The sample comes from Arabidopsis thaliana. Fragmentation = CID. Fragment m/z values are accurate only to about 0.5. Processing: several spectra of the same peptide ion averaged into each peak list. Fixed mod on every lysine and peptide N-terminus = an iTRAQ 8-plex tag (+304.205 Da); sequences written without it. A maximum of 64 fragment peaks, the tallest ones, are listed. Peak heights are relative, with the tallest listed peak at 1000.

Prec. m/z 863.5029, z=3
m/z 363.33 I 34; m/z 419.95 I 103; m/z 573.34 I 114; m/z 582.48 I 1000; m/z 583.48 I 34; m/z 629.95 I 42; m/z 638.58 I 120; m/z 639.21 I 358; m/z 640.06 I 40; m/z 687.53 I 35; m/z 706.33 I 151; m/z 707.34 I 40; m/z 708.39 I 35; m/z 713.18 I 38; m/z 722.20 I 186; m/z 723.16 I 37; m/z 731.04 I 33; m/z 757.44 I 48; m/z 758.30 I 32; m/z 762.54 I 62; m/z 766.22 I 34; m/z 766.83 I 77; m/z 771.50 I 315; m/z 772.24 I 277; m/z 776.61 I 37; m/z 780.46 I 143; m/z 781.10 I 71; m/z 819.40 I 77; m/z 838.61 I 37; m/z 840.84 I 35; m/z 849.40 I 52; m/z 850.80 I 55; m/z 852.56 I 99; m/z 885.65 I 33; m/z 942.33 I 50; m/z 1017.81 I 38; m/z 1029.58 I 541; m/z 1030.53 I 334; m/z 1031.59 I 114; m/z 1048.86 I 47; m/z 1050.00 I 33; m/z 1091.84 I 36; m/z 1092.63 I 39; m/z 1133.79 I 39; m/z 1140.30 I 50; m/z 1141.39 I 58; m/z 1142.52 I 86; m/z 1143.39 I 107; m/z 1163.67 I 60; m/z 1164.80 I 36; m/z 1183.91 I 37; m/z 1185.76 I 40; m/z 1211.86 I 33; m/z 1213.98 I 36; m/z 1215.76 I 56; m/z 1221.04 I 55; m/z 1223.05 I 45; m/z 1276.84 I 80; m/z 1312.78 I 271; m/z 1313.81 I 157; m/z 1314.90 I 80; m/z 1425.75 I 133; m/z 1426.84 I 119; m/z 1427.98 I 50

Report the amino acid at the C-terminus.
R, that is, arginine.

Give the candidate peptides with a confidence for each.
TKPLDIPSVPILPMDTSR
Est. probability: 0.99
Next best: nothing close

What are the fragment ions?
mz,ion
582.48,b5++
1029.58,y9
639.21,b6++
1030.53,y9 isotope
1312.78,y12
1313.81,y12 isotope
706.33,y6
780.46,b9++
1425.75,y13
1426.84,y13 isotope
573.34,b5-H2O++
419.95,b2++
1276.84,b6
819.40,y7
1163.67,b5
1215.76,y11
942.33,b12++
1048.86,b4
707.34,y6 isotope
838.61,b2
1164.80,b5 isotope
687.53,b7++
363.33,y3
885.65,b11++
731.04,b8++
1050.00,b4 isotope

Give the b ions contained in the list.
b2, b4, b5, b6, b7, b8, b9, b11 and b12.

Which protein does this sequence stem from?
Protein LUTEIN DEFICIENT 5, chloroplastic (CYP97A3, Q93VK5), residues 570 to 587.